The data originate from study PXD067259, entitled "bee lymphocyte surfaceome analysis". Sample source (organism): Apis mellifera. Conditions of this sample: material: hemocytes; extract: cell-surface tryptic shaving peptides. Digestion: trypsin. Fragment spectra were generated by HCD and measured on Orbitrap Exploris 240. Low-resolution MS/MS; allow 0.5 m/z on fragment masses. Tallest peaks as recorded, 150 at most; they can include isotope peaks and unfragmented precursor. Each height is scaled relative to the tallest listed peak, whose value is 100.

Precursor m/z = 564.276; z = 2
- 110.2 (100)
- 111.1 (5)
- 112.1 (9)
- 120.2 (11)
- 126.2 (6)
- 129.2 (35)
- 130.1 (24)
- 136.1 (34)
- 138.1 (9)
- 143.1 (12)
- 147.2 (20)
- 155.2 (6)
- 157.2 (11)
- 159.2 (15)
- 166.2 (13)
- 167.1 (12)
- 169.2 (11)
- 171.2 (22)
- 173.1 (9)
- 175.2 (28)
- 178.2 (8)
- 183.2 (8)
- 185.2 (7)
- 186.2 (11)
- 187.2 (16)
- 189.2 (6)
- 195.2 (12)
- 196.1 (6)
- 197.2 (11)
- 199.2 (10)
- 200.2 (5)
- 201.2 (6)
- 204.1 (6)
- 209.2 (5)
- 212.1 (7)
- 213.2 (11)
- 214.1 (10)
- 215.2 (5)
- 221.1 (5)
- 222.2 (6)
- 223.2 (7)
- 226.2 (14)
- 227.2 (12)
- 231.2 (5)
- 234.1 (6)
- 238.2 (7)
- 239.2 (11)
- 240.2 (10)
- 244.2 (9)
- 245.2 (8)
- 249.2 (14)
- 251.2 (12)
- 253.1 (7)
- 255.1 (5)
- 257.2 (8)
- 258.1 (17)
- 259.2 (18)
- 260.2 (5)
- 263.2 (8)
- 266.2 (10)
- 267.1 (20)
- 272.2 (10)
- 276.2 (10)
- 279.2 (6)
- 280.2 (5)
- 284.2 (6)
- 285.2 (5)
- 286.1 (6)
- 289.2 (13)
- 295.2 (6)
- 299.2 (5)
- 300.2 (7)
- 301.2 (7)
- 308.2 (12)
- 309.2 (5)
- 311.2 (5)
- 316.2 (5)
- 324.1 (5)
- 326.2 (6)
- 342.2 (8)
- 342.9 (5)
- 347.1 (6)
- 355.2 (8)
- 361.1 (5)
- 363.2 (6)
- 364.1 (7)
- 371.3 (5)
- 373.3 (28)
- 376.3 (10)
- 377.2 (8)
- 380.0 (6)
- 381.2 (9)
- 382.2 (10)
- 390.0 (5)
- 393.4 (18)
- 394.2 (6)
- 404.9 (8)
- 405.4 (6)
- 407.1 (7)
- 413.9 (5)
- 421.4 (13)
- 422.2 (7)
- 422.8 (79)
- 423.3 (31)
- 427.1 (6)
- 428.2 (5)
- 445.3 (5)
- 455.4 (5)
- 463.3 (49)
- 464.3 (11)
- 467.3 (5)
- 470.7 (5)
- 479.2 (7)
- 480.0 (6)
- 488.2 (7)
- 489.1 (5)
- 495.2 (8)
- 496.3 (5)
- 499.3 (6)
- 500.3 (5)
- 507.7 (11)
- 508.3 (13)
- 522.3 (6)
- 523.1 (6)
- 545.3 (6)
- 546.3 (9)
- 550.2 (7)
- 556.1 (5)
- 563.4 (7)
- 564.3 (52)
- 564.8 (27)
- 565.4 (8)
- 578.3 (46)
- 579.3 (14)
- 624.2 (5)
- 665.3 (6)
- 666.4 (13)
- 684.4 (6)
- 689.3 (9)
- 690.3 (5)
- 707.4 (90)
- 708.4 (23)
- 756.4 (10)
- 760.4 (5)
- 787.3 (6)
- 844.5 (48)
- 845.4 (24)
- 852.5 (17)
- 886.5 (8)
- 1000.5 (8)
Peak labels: 175.2 -> y1, 289.2 -> y2, 376.3 -> y3, 463.3 -> y4, 578.3 -> y5, 707.4 -> y6, 844.5 -> y7, 422.8 -> y7(2+), 171.2 -> b2, 284.2 -> b3, 421.4 -> b4, 665.3 -> b6, 157.2 -> y1-H2O, 272.2 -> y2-NH3, 445.3 -> y4-H2O, 266.2 -> b3-H2O, 143.1 -> a2, 393.4 -> a4, 110.2 -> immonium H, 464.3 -> y4 13C, 579.3 -> y5 13C, 708.4 -> y6 13C, 845.4 -> y7 13C
Peptide call: LGIHEDSSNR
How sure: 0.99
Alternative assignments: none
PTMs: none; Chemical formula: C45H74N16O18; Calculated monoisotopic mass: 1126.5367 Da; Share of listed intensity explained: 35%; Cleavages seen: 8 of 9; Species: Apis mellifera